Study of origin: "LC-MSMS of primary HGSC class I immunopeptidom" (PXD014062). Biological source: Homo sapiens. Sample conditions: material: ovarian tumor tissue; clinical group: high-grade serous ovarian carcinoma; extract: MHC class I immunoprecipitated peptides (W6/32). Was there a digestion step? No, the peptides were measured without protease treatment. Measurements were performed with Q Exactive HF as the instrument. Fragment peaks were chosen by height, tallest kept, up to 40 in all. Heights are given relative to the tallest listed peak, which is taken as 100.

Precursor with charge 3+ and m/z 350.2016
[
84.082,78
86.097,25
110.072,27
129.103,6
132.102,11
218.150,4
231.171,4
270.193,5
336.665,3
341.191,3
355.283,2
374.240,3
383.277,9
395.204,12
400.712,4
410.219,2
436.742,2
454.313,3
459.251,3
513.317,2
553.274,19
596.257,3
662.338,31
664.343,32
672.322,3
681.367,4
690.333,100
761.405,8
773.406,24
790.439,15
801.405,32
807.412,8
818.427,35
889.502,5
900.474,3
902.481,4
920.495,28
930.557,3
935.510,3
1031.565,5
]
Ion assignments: 84.082 (K-NH3 immonium), 86.097 (L/I immonium), 110.072 (H immonium), 132.102 (y1), 231.171 (y2), 400.712 (b10-H2O++), 459.251 (b11++), 761.405 (b9), 801.405 (b10-NH3), 818.427 (b10), 900.474 (b11-NH3), 920.495 (y11)
Candidates, best first:
#1 KVGAGGGHPGVI (85%)
#2 something unlisted (15%)
Modified residues: none | Molecular formula: C46H77N15O13 | Theoretical neutral mass: 1047.5825 Da | Bond coverage: 4 of 11 | Precursor neutral mass: 1047.583 Da
Probable co-eluting peptide: PRSPDHVLK/3 at m/z 350.20, with 341.191 (b3), 553.274 (b5), 690.333 (b6), 902.481 (b8)